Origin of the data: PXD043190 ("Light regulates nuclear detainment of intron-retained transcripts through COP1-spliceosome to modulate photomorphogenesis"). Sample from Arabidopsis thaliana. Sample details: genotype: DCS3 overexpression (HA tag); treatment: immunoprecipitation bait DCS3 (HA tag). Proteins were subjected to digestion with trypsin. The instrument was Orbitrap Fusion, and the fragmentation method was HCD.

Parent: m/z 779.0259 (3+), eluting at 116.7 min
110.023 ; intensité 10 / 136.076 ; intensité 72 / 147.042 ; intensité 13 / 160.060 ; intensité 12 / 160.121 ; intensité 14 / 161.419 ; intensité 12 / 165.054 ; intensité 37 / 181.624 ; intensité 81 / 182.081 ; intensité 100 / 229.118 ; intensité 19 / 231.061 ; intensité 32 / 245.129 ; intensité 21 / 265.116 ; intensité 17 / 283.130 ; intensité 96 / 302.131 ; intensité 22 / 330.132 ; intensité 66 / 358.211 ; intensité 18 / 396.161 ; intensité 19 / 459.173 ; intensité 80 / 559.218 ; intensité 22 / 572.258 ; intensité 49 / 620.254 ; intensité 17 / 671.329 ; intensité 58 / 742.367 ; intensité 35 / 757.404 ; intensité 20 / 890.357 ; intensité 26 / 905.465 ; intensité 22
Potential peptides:
- DDVELVAVNDPFITTEYMTY	0.90
PTMs: none | Molecular formula: C105H155N21O37S | Calculated mass: 2334.0613 Da | Matched intensity: 76% | Backbone bonds with an ion: 8 of 19 | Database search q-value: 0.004 | Neutral mass: 2334.056 Da
Ion assignments: 136.076 [imm(Y)] | 182.081 [y1] | 229.118 [internal VE] | 231.061 [b2] | 245.129 [internal PF] | 265.116 [y2-H2O] | 283.130 [y2] | 302.131 [a3] | 330.132 [b3] | 358.211 [internal PFI] | 396.161 [y3-H2O] | 459.173 [b4] | 559.218 [y4-H2O] | 572.258 [b5] | 671.329 [b6] | 742.367 [b7] | 890.357 [y7-H2O]